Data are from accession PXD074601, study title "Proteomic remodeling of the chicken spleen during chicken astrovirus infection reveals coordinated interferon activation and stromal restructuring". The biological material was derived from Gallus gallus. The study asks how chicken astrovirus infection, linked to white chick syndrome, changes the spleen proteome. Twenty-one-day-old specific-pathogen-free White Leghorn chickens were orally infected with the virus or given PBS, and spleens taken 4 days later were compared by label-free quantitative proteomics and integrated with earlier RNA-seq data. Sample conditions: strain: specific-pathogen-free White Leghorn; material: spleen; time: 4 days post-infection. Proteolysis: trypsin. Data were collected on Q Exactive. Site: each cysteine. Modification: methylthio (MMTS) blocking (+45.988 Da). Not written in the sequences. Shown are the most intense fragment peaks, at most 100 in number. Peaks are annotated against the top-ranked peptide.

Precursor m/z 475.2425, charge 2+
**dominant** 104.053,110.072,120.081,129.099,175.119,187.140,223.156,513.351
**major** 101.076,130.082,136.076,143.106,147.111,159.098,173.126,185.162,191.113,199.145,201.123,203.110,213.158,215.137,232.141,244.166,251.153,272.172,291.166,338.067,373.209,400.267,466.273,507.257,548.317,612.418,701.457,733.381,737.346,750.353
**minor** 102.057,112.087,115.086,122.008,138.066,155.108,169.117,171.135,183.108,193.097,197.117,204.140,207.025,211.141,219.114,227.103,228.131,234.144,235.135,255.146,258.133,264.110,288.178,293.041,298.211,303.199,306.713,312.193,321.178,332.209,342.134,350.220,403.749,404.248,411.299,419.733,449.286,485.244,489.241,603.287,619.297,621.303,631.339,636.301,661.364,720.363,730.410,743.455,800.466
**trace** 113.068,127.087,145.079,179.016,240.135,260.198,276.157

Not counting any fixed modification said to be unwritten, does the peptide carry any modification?
None to report.

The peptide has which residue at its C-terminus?
R, that is, arginine.

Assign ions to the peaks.
104.053 immonium M; 112.087 immonium R-NH3; 122.008 a1; 175.119 y1; 207.025 b2; 255.146 y2-NH3; 272.172 y2; 306.713 y5^2; 338.067 b3; 400.267 y3; 513.351 y4; 612.418 y5; 743.455 y6

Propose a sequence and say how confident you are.
* CGMVLKPR (confidence 99%)